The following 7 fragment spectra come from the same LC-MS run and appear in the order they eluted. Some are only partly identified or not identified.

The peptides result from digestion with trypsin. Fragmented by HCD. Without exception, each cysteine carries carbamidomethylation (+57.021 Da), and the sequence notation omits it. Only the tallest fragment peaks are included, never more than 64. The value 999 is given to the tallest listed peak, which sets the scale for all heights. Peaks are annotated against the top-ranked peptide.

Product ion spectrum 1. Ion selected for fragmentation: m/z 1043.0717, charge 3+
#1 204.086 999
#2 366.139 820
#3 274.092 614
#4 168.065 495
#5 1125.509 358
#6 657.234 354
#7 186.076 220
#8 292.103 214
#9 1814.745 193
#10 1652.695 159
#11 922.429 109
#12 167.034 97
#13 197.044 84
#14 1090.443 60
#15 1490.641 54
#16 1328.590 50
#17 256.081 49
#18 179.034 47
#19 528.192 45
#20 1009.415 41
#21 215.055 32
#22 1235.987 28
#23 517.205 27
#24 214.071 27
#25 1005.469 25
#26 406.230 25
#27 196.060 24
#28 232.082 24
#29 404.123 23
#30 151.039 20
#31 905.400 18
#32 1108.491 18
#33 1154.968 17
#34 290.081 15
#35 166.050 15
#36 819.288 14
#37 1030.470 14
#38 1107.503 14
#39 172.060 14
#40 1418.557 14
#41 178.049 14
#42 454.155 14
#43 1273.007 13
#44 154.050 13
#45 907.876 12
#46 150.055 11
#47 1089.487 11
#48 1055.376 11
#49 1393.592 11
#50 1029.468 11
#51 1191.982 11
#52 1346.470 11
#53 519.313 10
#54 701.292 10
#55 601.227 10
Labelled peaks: y4 406.23, y5 +L 519.31, b2 +CE 290.08, b3 +N 404.12, b4 +L 517.21, b5-NH3 601.23, b6-H2O 701.29, HexNAc-2H2O oxonium 168.07, HexNAc-H2O oxonium 186.08, HexNAc oxonium 204.09, NeuAc-H2O oxonium 274.09, NeuAc oxonium 292.10, HexHexNAc oxonium 366.14, Hex2HexNAc oxonium 528.19, HexHexNAcNeuAc oxonium 657.23, Y5++ 907.88, Y0 922.43, Y1 1125.51, Y2 1328.59, Y3 1490.64, Y4 1652.70, Y5 1814.75
Top hit: CEN[Glycan:HexNAc4Hex5NeuAc2]LTTGK (90%)

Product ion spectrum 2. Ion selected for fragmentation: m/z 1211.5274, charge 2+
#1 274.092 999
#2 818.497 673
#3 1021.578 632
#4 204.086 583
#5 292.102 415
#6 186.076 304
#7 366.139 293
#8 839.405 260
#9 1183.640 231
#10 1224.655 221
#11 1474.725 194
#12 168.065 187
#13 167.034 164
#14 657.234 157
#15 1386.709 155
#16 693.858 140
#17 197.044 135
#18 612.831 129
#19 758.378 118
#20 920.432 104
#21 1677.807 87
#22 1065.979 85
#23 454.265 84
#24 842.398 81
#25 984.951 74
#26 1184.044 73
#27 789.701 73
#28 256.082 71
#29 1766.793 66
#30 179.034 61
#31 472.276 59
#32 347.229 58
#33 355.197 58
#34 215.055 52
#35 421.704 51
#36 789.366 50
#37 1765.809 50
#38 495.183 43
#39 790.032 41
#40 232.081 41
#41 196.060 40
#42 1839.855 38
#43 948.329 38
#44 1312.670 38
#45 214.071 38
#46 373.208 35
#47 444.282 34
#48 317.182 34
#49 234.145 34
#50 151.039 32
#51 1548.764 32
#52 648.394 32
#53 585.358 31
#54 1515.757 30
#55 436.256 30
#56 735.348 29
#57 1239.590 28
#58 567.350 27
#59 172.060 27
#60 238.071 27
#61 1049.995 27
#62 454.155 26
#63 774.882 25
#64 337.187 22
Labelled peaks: y2 +SK 234.15, y3 +I 347.23, y6 +TTV 648.39, b4 373.21, b5 +V 472.28, b6 +I 585.36, b4-H2O 355.20, b5-H2O 454.27, b6-H2O 567.35, a5 444.28, HexNAc-2H2O oxonium 168.07, HexNAc-H2O oxonium 186.08, HexNAc oxonium 204.09, NeuAc-H2O oxonium 274.09, NeuAc oxonium 292.10, HexHexNAc oxonium 366.14, HexHexNAcNeuAc oxonium 657.23, Y0 818.50, Y1 1021.58
Top hit: VATTVISK with O-linked sugar of composition HexNAc2Hex2NeuAc3 (+1603.551 Da) (unlocalised) (90%)

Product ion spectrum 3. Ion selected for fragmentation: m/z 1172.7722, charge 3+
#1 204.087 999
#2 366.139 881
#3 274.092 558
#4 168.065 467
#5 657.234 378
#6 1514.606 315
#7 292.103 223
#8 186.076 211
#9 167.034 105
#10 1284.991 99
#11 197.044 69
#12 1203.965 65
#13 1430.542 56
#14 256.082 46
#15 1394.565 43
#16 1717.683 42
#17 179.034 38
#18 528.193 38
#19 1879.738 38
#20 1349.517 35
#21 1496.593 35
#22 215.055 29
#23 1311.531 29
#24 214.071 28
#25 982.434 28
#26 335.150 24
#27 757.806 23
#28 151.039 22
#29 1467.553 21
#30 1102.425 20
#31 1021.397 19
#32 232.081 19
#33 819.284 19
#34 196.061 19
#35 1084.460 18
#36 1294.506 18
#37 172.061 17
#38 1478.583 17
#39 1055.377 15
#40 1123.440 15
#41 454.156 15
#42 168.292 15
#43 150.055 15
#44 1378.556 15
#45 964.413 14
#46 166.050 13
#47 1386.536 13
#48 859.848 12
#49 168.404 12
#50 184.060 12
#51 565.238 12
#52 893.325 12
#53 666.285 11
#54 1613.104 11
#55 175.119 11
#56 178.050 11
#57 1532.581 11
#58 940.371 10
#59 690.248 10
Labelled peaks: y1 +R 175.12, y2 +C 335.15, y4 +TE 565.24, y5 +T 666.29, HexNAc-2H2O oxonium 168.07, HexNAc-H2O oxonium 186.08, HexNAc oxonium 204.09, NeuAc-H2O oxonium 274.09, NeuAc oxonium 292.10, HexHexNAc oxonium 366.14, Hex2HexNAc oxonium 528.19, HexHexNAcNeuAc oxonium 657.23, Y1++ 757.81, Y3++ 940.37, Y4++ 1021.40, Y5++ 1102.43, Y0 1311.53, Y1 1514.61, Y2 1717.68, Y3 1879.74
Top hit: EWDN[Glycan:HexNAc4Hex5NeuAc2]TTTECR (90%)

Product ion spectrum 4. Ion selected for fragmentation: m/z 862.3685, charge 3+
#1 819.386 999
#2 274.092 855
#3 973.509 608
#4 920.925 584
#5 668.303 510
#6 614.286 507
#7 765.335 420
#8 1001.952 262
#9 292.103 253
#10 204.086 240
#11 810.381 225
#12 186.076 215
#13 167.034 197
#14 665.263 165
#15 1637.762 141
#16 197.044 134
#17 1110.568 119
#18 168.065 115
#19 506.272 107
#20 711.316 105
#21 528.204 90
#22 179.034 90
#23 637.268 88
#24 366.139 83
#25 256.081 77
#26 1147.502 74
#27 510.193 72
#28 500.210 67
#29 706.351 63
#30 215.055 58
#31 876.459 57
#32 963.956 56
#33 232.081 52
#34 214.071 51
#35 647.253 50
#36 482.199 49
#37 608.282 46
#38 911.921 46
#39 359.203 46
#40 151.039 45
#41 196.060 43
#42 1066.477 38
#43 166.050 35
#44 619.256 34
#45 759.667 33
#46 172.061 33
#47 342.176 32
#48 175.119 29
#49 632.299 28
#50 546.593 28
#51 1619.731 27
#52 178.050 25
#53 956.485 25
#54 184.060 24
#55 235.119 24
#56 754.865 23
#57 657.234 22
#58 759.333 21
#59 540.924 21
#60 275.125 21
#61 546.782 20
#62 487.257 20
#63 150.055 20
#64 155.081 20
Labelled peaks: y1 +R 175.12, y3 +PS 359.20, y4 +F 506.27, y6 +AE 706.35, y8 +GI 876.46, y9 +P 973.51, y9++ 487.26, y10 +H 1110.57, y14++ 754.87, b5 528.20, b6 +H 665.26, y3-NH3 342.18, y9-NH3 956.49, y10-H2O++ 546.78, b5-H2O 510.19, b6-H2O 647.25, a5 500.21, a6 637.27, HexNAc-2H2O oxonium 168.07, HexNAc-H2O oxonium 186.08, HexNAc oxonium 204.09, NeuAc-H2O oxonium 274.09, NeuAc oxonium 292.10, HexHexNAc oxonium 366.14, Y0+++ 546.59, Y1+++ 614.29, HexHexNAcNeuAc oxonium 657.23, Y0++ 819.39, Y1++ 920.93, Y0 1637.76, int(PG) 155.08, int(HP) 235.12, int(HH) 275.13
Top hit: ESSSHHPGIAEFPSR and O-linked sugar of composition HexNAc1Hex1NeuAc2 (+947.323 Da), position not fixed by the fragments (90%)

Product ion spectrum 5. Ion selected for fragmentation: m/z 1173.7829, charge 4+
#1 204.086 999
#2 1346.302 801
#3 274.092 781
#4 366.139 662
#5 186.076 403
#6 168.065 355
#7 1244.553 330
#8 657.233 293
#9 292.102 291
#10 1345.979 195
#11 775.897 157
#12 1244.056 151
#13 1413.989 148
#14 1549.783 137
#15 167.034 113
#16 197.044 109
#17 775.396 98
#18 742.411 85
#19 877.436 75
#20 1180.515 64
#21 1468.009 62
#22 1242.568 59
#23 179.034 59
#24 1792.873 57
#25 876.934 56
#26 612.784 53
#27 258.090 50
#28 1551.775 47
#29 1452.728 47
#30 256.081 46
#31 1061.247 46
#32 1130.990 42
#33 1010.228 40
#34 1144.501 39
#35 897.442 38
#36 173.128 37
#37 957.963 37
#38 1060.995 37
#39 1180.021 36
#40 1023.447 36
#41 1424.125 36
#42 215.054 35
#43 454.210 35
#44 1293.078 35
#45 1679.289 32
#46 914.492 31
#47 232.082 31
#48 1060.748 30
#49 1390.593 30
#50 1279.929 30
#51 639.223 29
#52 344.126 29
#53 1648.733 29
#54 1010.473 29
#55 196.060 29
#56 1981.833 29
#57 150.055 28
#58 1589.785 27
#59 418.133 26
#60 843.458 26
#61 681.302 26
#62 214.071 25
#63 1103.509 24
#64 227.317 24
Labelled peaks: -
Top hit: unidentified

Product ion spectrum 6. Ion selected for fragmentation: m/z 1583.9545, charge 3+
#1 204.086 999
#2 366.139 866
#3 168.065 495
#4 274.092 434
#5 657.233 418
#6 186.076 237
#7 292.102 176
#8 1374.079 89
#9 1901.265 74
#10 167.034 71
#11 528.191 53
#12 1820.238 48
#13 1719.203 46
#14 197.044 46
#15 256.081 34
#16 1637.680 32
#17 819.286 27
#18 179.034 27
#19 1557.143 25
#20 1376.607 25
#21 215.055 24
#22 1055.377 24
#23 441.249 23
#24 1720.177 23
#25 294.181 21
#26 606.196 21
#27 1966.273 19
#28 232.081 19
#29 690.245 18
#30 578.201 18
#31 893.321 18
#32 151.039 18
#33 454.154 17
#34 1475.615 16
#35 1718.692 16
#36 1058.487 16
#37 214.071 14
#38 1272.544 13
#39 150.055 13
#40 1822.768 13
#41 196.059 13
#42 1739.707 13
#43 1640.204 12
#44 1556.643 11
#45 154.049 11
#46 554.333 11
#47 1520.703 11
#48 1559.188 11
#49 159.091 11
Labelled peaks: -
Top hit: no confident match

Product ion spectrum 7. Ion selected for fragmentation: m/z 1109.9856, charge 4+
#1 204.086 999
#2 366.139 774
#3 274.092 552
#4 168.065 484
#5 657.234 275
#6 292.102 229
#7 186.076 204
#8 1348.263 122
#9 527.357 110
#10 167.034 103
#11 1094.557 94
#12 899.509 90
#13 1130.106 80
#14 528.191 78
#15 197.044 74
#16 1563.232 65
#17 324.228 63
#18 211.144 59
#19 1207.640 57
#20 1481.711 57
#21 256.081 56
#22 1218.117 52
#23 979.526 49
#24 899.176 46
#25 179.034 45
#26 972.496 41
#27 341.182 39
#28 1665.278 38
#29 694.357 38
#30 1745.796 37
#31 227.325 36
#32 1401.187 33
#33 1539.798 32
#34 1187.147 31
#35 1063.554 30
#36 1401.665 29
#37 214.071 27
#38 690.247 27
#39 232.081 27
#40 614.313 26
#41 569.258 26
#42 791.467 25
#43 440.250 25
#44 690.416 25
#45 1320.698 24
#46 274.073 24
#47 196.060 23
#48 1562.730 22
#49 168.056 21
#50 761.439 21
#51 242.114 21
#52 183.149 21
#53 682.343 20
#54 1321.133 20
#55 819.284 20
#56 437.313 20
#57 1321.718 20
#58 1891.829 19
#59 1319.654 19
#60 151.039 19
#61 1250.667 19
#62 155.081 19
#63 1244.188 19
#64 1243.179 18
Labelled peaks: y5 527.36, y6 +Y 690.42, y7 +T 791.47, y9 +GM 979.53, y10 +D 1094.56, y11 +I 1207.64, b6 694.36, HexNAc-2H2O oxonium 168.07, HexNAc-H2O oxonium 186.08, HexNAc oxonium 204.09, NeuAc-H2O oxonium 274.09, NeuAc oxonium 292.10, HexHexNAc oxonium 366.14, Hex2HexNAc oxonium 528.19, HexHexNAcNeuAc oxonium 657.23, Y1++ 1218.12, Y2++ 1319.65, Y4++ 1481.71, Y5++ 1562.73, int(PG) 155.08, Y5++ iso1 1563.23
Top hit: AFITN[Glycan:HexNAc4Hex5NeuAc2]FSMIIDGMTYPGIIK (90%)